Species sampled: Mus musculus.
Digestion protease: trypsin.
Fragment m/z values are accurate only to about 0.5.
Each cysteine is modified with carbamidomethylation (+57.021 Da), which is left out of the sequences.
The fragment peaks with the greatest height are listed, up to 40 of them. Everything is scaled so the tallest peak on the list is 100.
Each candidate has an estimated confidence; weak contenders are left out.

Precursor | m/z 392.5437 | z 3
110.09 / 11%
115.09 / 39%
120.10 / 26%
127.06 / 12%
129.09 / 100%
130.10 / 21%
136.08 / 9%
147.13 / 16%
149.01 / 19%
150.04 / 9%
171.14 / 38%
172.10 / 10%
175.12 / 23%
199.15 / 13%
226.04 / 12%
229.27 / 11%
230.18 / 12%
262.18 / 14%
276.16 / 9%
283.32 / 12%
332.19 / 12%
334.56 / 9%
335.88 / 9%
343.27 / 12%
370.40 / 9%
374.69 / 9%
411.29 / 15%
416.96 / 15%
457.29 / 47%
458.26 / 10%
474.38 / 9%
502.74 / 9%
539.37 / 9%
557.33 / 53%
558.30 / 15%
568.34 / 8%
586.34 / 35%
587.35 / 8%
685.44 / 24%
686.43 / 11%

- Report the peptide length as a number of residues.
  Length: 12 residues.

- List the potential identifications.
  1) GGGGDFKPQGKK | high

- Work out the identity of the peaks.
  147.13 -> y1 +K; 332.19 -> y3 +GK; 557.33 -> y5 +PQ; 685.44 -> y6 +K; 343.27 -> y6²⁺; 416.96 -> y7²⁺ +F; 474.38 -> y8²⁺ +D; 502.74 -> y9²⁺ +G; 115.09 -> b2 +GG; 129.09 -> y1-H2O; 539.37 -> y5-H2O; 120.10 -> F immonium; 558.30 -> y5 isotope; 686.43 -> y6 isotope

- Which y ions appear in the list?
  y1, y3, y5, y6, y7, y8 and y9.

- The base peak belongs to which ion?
  The ion at m/z 129.09 is y1-H2O, corresponding to the last residue (K), charge 1+ after loss of water.

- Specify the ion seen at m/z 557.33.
  m/z 557.33, ion y5, the last 5 residues (PQGKK), charge 1+.

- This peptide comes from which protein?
  Nucleolin (Ncl, P09405), residues 692 to 703.